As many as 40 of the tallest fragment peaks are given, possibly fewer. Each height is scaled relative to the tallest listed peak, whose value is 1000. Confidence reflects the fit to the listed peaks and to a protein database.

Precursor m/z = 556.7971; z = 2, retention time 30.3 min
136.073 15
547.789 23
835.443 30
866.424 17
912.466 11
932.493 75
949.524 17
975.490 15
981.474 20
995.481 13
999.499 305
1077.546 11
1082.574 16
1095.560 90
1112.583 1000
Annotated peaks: y_8 949.524, b_8 981.474, y_7-NH3 835.443, y_8-NH3 932.493, p-H2O^2 547.789, p 1112.583, imm(Y) 136.073
Suggested sequence: YPSFRRSSL
Confidence: 90%
Other possibilities: none
PTMs: none
Chemical formula: C50H77N15O14
Mass error: +2.0 ppm
Backbone bonds with an ion: 2 of 8
Protein: E3 ubiquitin-protein ligase UBR5 (UBR5, O95071)
Location: 280-288
Measured neutral mass: 1111.580 Da

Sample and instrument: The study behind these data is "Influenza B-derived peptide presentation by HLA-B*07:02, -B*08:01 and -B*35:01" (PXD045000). The sample analysed here came from Homo sapiens. Recorded for this sample: strain: C1R.B*07:02; material: B-lymphoblastoid cells; genotype: transfected with HLA-B*07:02; treatment: uninfected; extract: HLA class I peptides immunopurified with W6/32 antibody; fraction: pool 5. The peptides went into the measurement without being digested by a protease. Instrument: Q Exactive.